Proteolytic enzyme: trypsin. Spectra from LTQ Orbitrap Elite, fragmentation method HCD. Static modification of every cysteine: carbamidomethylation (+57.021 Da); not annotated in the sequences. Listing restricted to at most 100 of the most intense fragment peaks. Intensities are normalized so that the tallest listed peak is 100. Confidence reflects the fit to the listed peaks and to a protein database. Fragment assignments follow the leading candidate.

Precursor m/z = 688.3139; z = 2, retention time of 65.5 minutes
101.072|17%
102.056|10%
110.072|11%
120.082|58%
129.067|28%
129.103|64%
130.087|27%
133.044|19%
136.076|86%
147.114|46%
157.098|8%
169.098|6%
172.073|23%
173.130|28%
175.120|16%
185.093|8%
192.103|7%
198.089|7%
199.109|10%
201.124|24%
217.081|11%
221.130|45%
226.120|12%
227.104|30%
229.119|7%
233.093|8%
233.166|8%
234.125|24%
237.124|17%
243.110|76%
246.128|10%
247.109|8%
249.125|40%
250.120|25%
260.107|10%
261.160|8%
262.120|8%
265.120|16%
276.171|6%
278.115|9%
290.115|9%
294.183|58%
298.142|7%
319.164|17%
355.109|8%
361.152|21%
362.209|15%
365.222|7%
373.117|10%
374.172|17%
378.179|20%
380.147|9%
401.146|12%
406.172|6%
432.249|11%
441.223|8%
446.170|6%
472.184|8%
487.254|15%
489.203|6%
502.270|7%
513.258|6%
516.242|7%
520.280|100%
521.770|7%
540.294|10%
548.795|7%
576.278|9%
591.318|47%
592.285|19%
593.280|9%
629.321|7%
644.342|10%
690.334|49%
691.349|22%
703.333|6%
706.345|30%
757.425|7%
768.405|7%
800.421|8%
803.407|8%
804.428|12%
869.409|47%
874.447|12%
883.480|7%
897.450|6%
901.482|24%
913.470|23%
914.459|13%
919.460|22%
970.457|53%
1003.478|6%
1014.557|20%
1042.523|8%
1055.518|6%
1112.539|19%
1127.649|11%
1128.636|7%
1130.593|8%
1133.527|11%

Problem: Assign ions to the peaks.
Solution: 147.11 is y1 | 294.18 is y2 | 520.28 is y4 | 591.32 is y5 | 706.35 is y6 | 869.41 is y7 | 970.46 is y8 | 1133.53 is y9 | 129.07 is b2 | 243.11 is b3 | 406.17 is b4 | 129.10 is y1-H2O | 130.09 is y1-NH3 | 276.17 is y2-H2O | 502.27 is y4-H2O | 101.07 is a2 | 378.18 is a4 | 298.14 is int APE | 374.17 is int PEF | 380.15 is int TYD | 102.06 is imm E | 120.08 is imm F | 136.08 is imm Y

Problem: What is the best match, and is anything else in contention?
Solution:
1. AGNYTYDAPEFK [0.99]
Probable second peptide in the scan: KRTEELNGNVDIVCIGDK (3+, m/z 687.36): 319.16 is y3 | 432.25 is y4 | 644.34 is b5 | 691.35 is y6 | 757.43 is b6 | 804.43 is y7 | 919.46 is y8